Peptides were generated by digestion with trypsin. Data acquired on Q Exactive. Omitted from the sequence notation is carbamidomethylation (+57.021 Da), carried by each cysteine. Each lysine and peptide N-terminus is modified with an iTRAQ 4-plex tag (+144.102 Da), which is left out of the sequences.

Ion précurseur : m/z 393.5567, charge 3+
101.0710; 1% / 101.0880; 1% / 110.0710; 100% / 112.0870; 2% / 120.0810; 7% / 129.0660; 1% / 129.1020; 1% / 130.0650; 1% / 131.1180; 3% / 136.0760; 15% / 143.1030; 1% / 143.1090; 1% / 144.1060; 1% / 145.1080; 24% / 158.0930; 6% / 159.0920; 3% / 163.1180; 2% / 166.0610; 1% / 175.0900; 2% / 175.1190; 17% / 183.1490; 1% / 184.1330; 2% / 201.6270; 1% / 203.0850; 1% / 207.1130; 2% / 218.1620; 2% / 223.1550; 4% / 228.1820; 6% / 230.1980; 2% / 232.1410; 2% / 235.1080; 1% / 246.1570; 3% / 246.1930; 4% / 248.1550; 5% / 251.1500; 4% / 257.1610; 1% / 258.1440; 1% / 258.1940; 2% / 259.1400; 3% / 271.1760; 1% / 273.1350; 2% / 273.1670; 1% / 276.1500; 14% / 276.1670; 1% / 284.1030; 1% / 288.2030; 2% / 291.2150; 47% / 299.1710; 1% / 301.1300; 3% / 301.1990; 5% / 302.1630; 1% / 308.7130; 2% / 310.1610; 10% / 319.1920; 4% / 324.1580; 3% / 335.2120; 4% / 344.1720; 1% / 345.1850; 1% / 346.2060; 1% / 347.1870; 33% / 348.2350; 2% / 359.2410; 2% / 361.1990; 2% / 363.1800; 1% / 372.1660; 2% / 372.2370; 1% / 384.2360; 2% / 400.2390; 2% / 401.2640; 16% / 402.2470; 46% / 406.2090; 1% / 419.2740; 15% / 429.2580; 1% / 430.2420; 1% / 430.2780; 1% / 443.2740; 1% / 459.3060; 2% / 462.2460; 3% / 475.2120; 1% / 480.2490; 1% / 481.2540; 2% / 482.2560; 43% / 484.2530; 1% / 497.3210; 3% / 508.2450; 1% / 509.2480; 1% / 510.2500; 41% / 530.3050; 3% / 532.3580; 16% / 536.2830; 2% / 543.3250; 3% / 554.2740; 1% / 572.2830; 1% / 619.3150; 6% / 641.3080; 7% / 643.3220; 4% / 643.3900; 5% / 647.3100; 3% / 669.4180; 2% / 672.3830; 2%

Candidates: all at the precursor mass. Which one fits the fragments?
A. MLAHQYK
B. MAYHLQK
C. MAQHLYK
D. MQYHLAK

Option: B; peptide: MAYHLQK. The b and y ion matches total 3 for A, 10 for B, 3 for C and 2 for D.

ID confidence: confident
Ion assignments: imm H (110.0710), y1 (291.2150), y2-17 (402.2470), a3 (482.2560), b3 (510.2500), b2 (347.1870), whole tag (145.1080), y3 (532.3580), y2-18 (401.2640), imm Y (136.0760), y2 (419.2740), b1 (276.1500), a4 (619.3150), a1 (248.1550), internal HL-28 (223.1550), internal HL (251.1500), a2 (319.1920), y4^2 (335.2120), b4^2 (324.1580), internal YH (301.1300), b4 (647.3100), internal YH-28 (273.1350), internal AYH (372.1660), internal AY-28 (207.1130), y4 (669.4180), y2-17^2 (201.6270), internal AY (235.1080), imm Q (101.0710)